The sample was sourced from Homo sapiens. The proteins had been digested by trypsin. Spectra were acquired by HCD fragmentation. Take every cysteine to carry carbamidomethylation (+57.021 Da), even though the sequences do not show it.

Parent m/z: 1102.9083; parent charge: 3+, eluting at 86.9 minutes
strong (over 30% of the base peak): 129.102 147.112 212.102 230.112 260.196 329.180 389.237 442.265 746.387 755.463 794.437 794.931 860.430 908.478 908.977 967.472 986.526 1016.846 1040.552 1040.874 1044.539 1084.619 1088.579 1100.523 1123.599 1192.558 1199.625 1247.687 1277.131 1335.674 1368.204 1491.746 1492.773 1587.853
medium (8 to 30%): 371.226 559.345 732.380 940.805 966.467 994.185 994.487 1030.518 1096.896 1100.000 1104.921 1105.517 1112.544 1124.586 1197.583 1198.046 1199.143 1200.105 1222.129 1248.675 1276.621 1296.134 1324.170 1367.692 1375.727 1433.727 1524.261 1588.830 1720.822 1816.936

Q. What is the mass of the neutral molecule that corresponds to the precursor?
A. The m/z less the proton mass (1.00728), all multiplied by 3, is 3305.703 Da.

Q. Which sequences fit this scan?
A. [+43.0058]-SVVLMSHLGRPDGVPMPDKYSLEPVAVELK (99%)

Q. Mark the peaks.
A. 129.102 y1-H2O, 147.112 y1, 212.102 b2-H2O, 230.112 b2, 260.196 y2, 329.180 b3, 371.226 y3-H2O, 389.237 y3, 442.265 b4, 559.345 y5, 746.387 b14^2, 755.463 y7, 794.437 y14^2, 860.430 b16^2, 908.478 y16^2, 908.977 y16^2 13C, 966.467 b18^2, 986.526 y18^2, 1030.518 b19^2, 1084.619 y10, 1096.896 prec-H2O^3, 1123.599 b10, 1247.687 y11, 1276.621 b23^2, 1277.131 b23^2 13C, 1335.674 b12, 1367.692 y25^2, 1368.204 y25^2 13C, 1491.746 b14, 1524.261 b28^2, 1587.853 y14, 1588.830 b15, 1816.936 b17

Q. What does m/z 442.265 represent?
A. What appears at m/z 442.265 is b4, namely the first 4 residues (SVVL), charge 1+.